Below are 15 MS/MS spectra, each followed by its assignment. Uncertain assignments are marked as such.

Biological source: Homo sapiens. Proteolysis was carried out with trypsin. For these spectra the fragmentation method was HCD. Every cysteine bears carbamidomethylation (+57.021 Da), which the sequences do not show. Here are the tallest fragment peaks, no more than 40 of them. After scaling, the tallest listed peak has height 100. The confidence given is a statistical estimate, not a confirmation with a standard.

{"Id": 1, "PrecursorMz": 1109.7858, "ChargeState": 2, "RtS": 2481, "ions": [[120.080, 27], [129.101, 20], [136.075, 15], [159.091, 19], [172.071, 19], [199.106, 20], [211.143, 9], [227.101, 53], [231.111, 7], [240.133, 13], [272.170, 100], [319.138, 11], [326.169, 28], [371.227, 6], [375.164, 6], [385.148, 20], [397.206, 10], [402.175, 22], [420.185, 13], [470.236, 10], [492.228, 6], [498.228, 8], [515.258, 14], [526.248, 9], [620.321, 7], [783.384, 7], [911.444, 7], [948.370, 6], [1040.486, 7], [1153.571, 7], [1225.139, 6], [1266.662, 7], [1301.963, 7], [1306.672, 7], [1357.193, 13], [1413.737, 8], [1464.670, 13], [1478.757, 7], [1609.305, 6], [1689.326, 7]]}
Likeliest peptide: no peptide assigned

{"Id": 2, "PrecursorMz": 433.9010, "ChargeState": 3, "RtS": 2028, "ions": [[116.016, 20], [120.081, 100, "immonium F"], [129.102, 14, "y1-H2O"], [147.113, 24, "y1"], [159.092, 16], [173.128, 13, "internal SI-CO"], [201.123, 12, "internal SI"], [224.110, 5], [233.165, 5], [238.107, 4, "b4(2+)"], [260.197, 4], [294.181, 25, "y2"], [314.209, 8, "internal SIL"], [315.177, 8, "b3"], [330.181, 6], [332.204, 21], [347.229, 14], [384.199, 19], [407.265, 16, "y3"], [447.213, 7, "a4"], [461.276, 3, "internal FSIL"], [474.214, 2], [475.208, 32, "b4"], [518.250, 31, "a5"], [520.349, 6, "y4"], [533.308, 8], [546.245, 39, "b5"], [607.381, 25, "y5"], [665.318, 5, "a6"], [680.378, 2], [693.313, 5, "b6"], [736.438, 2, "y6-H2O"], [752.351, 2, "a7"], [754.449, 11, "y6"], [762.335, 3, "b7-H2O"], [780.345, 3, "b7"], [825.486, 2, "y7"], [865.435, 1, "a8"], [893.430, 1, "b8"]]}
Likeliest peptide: RGTCAFSILFK (99%)
Formula: C59H94N16O15S
Theoretical neutral mass: 1298.6805 Da
Explained intensity: 77%
Bond coverage: 8 of 10
Residues whose order the peaks leave open: R1-T3

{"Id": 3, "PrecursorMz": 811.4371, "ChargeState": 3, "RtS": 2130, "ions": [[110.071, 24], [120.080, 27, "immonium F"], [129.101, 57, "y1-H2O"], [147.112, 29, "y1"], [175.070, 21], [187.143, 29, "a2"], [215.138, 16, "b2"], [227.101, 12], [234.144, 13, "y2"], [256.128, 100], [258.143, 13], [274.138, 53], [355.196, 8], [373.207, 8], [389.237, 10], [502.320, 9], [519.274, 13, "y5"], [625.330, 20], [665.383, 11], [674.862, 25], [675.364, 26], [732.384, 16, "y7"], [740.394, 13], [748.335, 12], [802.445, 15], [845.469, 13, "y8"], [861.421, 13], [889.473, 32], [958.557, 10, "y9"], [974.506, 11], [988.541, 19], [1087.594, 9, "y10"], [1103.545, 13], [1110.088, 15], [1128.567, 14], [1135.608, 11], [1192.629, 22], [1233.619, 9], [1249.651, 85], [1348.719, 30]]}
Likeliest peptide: LTPEKFDKLCLELLNVGVESK (90%)
Formula: C109H182N26O34S
Theoretical neutral mass: 2431.3032 Da
Explained intensity: 26%
Bond coverage: 8 of 20
Residues whose order the peaks leave open: L1-T2, P3-L11, N15-V16, G17-E19

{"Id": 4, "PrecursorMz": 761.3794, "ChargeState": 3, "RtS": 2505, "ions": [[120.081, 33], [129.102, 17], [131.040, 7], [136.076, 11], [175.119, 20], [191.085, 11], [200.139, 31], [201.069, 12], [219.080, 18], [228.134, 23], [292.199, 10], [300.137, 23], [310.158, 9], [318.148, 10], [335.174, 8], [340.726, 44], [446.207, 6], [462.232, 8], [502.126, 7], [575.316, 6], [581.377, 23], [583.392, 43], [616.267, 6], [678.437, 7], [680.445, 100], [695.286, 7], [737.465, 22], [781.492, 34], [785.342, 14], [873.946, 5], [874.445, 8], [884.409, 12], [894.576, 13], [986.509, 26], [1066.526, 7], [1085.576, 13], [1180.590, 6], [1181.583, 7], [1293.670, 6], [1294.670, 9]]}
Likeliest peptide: unassigned

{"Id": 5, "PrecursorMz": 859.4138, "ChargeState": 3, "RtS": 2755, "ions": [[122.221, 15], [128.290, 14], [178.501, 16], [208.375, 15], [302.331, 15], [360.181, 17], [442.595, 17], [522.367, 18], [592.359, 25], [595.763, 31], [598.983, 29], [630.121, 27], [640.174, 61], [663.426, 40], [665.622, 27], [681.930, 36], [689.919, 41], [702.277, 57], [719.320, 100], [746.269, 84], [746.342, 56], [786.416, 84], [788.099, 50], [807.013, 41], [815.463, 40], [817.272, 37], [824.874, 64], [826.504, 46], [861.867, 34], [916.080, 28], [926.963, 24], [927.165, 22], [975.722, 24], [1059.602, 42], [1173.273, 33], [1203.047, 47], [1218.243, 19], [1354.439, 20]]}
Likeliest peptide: not identified

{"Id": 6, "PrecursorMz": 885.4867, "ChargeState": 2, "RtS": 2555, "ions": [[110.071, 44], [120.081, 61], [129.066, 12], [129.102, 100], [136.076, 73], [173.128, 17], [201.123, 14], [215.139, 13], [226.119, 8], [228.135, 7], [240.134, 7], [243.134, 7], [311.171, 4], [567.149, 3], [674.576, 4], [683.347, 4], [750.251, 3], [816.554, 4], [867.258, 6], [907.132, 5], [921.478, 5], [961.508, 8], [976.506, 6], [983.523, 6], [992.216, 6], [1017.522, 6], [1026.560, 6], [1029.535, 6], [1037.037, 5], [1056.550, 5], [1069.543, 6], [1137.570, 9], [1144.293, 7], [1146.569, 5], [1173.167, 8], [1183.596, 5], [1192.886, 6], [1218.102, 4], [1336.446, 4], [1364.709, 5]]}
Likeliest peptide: not identified

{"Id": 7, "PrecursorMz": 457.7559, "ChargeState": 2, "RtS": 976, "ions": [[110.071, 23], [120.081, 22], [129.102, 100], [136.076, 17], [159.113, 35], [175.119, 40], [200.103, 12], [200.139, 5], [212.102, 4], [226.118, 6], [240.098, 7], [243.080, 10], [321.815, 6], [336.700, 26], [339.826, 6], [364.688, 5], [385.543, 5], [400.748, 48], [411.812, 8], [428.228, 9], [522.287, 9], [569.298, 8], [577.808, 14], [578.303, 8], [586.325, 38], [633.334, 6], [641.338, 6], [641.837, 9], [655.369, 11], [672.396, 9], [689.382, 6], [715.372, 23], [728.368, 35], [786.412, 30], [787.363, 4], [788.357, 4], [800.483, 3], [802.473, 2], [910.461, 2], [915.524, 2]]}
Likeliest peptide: not identified

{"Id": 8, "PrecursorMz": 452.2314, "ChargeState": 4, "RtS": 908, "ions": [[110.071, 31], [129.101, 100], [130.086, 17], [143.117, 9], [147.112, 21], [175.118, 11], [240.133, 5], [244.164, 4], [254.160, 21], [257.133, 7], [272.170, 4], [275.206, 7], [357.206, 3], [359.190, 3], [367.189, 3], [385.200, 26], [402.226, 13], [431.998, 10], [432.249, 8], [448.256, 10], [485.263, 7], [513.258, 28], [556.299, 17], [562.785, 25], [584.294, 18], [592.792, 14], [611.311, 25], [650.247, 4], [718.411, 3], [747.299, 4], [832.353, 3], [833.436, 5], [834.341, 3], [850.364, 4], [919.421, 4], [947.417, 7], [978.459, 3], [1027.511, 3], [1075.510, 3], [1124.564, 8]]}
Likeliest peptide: no peptide assigned

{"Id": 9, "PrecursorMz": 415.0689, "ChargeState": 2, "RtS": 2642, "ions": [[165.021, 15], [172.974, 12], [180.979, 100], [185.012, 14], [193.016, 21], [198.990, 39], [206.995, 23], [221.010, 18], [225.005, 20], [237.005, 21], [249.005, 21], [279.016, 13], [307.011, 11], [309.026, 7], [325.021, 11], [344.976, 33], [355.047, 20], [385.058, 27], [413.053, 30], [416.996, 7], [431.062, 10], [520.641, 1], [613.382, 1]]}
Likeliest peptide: no confident match

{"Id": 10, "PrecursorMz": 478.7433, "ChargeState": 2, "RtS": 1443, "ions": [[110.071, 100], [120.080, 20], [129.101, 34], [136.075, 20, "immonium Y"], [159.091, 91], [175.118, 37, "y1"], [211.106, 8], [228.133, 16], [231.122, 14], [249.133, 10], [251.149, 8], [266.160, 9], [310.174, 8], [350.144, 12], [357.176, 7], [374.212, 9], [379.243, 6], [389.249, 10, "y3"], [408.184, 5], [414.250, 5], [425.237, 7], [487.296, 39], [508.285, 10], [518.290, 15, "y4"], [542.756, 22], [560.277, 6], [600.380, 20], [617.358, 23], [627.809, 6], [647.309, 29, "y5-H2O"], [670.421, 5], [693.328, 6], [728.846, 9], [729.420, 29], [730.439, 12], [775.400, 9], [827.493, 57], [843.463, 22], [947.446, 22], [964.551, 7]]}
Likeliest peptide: KYM[+15.9949]ETLR (55%); alternatively something unlisted (45%)

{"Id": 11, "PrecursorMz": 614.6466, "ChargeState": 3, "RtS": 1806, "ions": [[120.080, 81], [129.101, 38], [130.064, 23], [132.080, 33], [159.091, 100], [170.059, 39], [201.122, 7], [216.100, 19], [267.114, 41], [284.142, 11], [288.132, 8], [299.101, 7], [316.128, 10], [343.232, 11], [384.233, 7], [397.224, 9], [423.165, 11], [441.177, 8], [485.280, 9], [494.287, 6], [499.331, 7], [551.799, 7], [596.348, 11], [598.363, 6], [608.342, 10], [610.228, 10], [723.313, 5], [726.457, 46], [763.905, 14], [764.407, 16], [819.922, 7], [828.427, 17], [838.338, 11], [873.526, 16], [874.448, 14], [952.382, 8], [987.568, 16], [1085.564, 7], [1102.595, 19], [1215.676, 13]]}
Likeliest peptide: unassigned

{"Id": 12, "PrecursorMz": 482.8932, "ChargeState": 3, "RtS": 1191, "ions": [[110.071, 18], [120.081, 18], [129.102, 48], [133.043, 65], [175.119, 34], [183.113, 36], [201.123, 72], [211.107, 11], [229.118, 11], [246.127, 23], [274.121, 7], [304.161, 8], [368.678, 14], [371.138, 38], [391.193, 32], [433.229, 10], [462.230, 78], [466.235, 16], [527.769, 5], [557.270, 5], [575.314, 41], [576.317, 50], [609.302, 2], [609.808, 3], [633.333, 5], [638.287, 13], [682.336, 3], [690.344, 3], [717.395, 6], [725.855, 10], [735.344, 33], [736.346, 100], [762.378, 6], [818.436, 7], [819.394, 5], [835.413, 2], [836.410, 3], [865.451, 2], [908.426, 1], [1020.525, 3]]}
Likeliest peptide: no peptide assigned

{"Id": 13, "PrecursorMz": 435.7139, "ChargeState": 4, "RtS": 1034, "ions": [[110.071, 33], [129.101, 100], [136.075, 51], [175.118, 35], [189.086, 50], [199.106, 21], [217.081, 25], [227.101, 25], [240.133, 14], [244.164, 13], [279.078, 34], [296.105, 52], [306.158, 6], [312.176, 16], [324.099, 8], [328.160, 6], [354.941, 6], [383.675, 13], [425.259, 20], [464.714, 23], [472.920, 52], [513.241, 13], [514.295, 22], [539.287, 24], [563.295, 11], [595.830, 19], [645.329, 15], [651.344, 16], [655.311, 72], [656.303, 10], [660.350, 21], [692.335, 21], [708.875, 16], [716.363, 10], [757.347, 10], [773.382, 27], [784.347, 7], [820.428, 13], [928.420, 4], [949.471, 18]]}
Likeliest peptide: no reliable match

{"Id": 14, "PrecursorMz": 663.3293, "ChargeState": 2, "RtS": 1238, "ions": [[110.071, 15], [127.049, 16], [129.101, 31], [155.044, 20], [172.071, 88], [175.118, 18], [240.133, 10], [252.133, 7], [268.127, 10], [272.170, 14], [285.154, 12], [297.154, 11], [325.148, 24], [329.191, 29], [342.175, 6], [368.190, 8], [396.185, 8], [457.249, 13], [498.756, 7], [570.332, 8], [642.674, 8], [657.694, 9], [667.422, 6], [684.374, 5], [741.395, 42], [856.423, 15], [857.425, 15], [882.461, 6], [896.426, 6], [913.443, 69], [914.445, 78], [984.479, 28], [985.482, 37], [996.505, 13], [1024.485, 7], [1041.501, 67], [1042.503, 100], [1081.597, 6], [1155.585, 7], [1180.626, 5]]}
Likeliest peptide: unassigned

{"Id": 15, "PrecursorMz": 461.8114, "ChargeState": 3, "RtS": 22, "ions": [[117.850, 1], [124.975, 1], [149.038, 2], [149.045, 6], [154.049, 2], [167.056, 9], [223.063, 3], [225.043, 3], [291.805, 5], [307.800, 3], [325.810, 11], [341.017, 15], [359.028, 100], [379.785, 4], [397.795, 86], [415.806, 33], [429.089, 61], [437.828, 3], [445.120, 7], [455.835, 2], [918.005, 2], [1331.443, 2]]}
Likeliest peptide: unidentified